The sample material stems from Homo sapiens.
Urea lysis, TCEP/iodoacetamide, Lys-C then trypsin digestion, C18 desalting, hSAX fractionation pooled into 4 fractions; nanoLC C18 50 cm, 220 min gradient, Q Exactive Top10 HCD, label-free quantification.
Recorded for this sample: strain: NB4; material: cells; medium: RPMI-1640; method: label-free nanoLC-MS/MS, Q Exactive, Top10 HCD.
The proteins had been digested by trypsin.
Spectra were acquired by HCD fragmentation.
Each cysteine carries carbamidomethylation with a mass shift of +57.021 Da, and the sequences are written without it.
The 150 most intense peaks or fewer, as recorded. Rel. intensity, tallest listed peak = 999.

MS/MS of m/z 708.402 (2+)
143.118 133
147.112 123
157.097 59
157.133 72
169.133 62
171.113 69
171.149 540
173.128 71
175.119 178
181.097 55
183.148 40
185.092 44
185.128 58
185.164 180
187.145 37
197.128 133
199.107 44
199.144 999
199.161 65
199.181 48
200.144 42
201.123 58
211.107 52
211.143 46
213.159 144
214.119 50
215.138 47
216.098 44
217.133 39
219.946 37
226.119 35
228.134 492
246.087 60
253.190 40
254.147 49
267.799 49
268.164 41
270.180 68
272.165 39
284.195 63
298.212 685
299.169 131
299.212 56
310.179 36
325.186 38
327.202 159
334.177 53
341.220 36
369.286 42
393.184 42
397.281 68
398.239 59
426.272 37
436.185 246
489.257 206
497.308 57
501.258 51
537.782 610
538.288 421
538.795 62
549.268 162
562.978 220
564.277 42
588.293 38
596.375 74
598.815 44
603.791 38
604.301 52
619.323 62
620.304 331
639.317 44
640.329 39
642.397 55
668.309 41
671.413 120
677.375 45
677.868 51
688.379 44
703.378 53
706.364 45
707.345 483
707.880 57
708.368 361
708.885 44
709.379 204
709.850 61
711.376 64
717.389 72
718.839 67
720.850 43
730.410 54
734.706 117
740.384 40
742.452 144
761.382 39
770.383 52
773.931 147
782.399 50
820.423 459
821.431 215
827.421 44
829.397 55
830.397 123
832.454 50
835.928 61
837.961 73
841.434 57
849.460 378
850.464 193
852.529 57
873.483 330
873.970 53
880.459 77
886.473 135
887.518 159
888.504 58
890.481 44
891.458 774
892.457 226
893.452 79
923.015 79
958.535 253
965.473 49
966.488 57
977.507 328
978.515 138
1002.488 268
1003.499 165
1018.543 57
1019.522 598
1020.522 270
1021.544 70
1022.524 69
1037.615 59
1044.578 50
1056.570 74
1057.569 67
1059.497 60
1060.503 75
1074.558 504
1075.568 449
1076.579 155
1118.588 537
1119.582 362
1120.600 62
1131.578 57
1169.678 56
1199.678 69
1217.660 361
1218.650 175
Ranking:
#1 VVVVQAISALCQ(deam)K (confident)
Modifications: deamidation on Q12
Elemental formula: C62H110N16O19S
Calculated mass: 1414.7854 Da
Intensity explained: 43%
Cleavages seen: 9 of 12
Order taken from the database: I7-S8, C11-Q12
Fragment ions: {"199.144": "b2", "891.458": "y8", "298.212": "b3", "1019.522": "y9", "171.149": "a2", "1118.588": "y10", "228.134": "int VQ", "820.423": "y7", "1119.582": "y10 13C", "1217.660": "y11", "620.304": "y5", "1020.522": "y9 13C", "1002.488": "y9-NH3", "436.185": "y3", "892.457": "y8 13C", "821.431": "y7 13C", "1003.499": "y9-NH3 13C", "549.268": "y4", "327.202": "int VVQ", "299.169": "int VQA", "147.112": "y1", "893.452": "y8 13C2", "596.375": "b6", "157.133": "int AI-CO", "173.128": "int IS-CO", "397.281": "b4", "398.239": "int VVQA", "185.128": "int AI", "201.123": "int IS", "299.212": "b3 13C", "501.258": "y9-H2O 2+", "369.286": "a4", "426.272": "int VVVQ"}